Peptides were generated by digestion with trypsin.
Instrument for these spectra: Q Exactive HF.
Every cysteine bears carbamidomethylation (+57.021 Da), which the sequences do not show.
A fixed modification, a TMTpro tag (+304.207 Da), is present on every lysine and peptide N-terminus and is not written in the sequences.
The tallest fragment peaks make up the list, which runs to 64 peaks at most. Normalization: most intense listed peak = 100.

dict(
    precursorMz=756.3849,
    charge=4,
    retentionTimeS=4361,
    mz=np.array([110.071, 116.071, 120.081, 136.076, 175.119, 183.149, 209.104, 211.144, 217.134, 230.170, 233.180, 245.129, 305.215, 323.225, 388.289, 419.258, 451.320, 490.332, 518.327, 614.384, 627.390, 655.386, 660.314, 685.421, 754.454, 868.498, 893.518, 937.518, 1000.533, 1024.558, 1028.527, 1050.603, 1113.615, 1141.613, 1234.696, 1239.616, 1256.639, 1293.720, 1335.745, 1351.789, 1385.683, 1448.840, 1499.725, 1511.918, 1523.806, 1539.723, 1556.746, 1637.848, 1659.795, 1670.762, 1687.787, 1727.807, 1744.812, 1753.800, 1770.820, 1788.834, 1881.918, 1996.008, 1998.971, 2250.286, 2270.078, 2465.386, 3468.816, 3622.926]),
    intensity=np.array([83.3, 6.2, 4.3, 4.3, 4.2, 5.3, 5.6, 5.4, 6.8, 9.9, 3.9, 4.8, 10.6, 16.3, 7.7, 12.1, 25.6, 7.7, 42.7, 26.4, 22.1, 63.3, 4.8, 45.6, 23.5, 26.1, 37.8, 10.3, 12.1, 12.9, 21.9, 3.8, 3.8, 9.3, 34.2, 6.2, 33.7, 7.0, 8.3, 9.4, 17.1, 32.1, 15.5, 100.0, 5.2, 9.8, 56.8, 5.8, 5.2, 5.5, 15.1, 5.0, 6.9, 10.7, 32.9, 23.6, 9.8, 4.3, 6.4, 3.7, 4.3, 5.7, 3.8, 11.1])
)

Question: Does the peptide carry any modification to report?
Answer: No, none.

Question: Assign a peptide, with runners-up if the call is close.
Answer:
1. NVHVNCLDENGMTPLMHAAYK (99%)

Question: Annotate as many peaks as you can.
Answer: H immonium (110.071), Y immonium (136.076), int(PL-CO) (183.149), int(HA) (209.104), int(PL) (211.144), cleaved tag (305.215), b1 (419.258), y1 (451.320), a2 (490.332), b2 (518.327), y2 (614.384), a3 (627.390), b3 (655.386), y3 (685.421), b4 (754.454), b5 (868.498), y5 (893.518), a6 (1000.533), y6 (1024.558), b6 (1028.527), a7 (1113.615), b7 (1141.613), y8 (1234.696), b8-NH3 (1239.616), b8 (1256.639), y9 (1335.745), b9 (1385.683), b10 (1499.725), y11 (1523.806), b11-NH3 (1539.723), b11 (1556.746), y12 (1637.848), a12 (1659.795), b12-NH3 (1670.762), b12 (1687.787), b13-H2O (1770.820), b13 (1788.834), y14 (1881.918), b15 (1998.971)

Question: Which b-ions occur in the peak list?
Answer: b1, b2, b3, b4, b5, b6, b7, b8, b9, b10, b11, b12, b13 and b15.